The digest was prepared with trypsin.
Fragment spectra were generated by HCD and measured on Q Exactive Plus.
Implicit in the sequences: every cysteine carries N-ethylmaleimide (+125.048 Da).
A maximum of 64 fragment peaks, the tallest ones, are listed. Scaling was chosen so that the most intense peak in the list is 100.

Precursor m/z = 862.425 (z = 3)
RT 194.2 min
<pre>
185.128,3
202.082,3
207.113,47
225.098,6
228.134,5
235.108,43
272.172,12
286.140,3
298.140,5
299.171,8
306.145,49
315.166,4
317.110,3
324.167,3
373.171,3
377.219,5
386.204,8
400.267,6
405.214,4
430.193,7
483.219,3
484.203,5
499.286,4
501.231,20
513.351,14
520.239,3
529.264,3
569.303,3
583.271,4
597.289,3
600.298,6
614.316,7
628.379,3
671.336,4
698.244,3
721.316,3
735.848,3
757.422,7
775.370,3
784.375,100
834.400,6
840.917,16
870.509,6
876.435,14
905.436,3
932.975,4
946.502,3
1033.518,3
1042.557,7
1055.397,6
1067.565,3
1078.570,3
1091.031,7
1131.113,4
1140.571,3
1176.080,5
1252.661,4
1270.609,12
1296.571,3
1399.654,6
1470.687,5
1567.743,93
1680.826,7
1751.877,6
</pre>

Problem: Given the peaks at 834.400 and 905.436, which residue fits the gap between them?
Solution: gap=71.036; residue=alanine (A); residue mass=71.037

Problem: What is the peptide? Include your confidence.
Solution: SFAVDSNIAIPAECGDIEDLKPR - 99%

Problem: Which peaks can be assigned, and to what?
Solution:
185.128	internal IA
202.082	internal SN
207.113	a2
228.134	internal NI
235.108	b2
272.172	y2
286.140	internal AVD
298.140	internal PAE
299.171	internal NIA
306.145	b3
315.166	internal SNI
317.110	internal DSN
373.171	internal AVDS
377.219	a4
386.204	internal SNIA
400.267	y3
405.214	b4
430.193	internal DSNI
513.351	y4
520.239	b5
628.379	y5
698.244	internal PAECGD
721.316	b7
735.848	y12^2
757.422	y6
775.370	y13-H2O^2
784.375	y13^2
834.400	b8
840.917	y14^2
870.509	y7
876.435	y15^2
905.436	b9
932.975	y16^2
1033.518	y18^2
1042.557	y9
1091.031	y19^2
1140.571	y20^2
1176.080	y21^2
1270.609	y10
1399.654	y11
1470.687	y12
1567.743	y13
1680.826	y14
1751.877	y15

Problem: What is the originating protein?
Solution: RE51958p (CG6045, Q86NS1), residues 156 to 178; the same sequence is also encoded elsewhere (other genes: 1).